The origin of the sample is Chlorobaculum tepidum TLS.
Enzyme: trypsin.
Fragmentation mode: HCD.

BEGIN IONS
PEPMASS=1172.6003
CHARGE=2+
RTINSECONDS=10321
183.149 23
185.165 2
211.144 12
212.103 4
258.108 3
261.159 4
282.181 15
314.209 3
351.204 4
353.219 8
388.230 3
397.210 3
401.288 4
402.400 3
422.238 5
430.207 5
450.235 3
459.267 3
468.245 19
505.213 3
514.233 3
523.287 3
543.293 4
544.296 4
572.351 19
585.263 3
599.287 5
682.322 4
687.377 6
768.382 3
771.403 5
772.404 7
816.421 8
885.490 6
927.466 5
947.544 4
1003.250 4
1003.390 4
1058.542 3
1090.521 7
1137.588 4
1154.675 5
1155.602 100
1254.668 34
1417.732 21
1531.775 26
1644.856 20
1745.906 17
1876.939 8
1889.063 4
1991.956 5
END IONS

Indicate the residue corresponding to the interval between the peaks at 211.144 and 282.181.
The gap amounts to 71.037; the matching residue is alanine (A) at residue mass 71.037.

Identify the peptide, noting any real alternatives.
* PIAADMTLNYVPLEEDLAAAAR 0.99

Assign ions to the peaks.
a2+ (183.149) | b2+ (211.144) | AAD internal (258.108) | b3+ (282.181) | b4+ (353.219) | y4+ (388.230) | b5-H2O+ (450.235) | y5+ (459.267) | b5+ (468.245) | y6+ (572.351) | b6+ (599.287) | b7-H2O+ (682.322) | y7+ (687.377) | y8+ (816.421) | b9+ (927.466) | y10+ (1058.542) | b10+ (1090.521) | y11-H2O+ (1137.588) | y11+ (1155.602) | y12+ (1254.668) | y13+ (1417.732) | y14+ (1531.775) | y15+ (1644.856) | y16+ (1745.906) | y17+ (1876.939) | y18+ (1991.956)

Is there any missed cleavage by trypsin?
Zero.